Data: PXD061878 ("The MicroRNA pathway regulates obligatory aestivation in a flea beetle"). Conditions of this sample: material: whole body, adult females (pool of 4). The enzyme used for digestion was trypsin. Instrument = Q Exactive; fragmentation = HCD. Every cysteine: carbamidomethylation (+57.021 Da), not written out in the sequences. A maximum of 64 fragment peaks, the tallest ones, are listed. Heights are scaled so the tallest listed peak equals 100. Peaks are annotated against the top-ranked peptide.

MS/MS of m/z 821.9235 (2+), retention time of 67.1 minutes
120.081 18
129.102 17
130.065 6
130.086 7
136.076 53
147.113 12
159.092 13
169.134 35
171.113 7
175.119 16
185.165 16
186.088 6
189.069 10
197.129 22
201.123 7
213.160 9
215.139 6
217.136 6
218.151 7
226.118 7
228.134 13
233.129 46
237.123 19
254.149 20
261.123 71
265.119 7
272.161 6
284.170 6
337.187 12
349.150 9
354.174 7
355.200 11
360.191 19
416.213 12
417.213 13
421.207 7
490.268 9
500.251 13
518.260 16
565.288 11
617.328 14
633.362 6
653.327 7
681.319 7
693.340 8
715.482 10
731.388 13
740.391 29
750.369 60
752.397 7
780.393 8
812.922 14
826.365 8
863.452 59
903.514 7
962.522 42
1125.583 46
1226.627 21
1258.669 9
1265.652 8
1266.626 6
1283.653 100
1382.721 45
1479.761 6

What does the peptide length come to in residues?
14 residues.

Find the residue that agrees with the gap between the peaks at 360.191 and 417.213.
It works out to 57.022, which fits glycine (G) (residue mass 57.021).

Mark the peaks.
175.119  y(1)
565.288  y(4)
693.340  y(5)
750.369  y(6)
863.452  y(7)
962.522  y(8)
1125.583  y(9)
1226.627  y(10)
1283.653  y(11)
1382.721  y(12)
1479.761  y(13)
740.391  y(13)++
261.123  b(2)
360.191  b(3)
417.213  b(4)
518.260  b(5)
681.319  b(6)
780.393  b(7)
1265.652  y(11)-H2O
1266.626  y(11)-NH3
731.388  y(13)-H2O++
500.251  b(5)-H2O
233.129  a(2)
490.268  a(5)
653.327  a(6)
752.397  a(7)
812.922  parent-H2O++
169.134  int(PV-CO)
171.113  int(IG)
185.165  int(VI-CO)
186.088  int(GQ)
197.129  int(PV)
213.160  int(VI)
237.123  int(TY-CO)
254.149  int(PVG)
265.119  int(TY)
355.200  int(PVGT)
421.207  int(VGTY)
617.328  int(PVGTYV)
120.081  immonium F
136.076  immonium Y
159.092  immonium W

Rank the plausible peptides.
* YPVGTYVIGQFGWR (prob. 99%)